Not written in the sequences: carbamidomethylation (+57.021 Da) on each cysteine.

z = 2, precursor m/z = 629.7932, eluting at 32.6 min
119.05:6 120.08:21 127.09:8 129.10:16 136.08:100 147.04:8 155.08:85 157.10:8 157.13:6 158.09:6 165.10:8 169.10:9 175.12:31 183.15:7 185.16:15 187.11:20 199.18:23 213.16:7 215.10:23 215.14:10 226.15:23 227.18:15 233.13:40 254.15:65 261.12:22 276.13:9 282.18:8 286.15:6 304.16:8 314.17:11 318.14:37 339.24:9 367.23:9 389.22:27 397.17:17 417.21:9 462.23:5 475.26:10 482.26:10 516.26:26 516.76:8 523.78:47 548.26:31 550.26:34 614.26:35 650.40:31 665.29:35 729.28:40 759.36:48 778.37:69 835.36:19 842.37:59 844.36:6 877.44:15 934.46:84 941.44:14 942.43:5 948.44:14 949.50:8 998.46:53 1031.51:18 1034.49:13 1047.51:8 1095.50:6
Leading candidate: YPGVLDYM[+15.9949]ER
P(correct): 99%
Calculated monoisotopic mass: 1257.5700 Da
Matched intensity: 60%
Bonds covered: 8 of 9
Stretches of unproven order: Y7-M8
Marked peaks:
imm. Y	136.08
y1-NH3	158.09
y1	175.12
a2	233.13
PGV internal	254.15
b2	261.12
y2-H2O	286.15
y2	304.16
b3	318.14
PGVL internal	367.23
a4	389.22
b4	417.21
PGVLD internal	482.26
y9-CH4SO^2	516.26
y9^2	548.26
y4-CH4SO	550.26
y4	614.26
y5-CH4SO	665.29
y5	729.28
y6-CH4SO	778.37
y6	842.37
y7-CH4SO	877.44
y8-CH4SO	934.46
y7	941.44
y8	998.46
y9-CH4SO	1031.51

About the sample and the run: Digestion protease: trypsin. Setup: Q Exactive, HCD.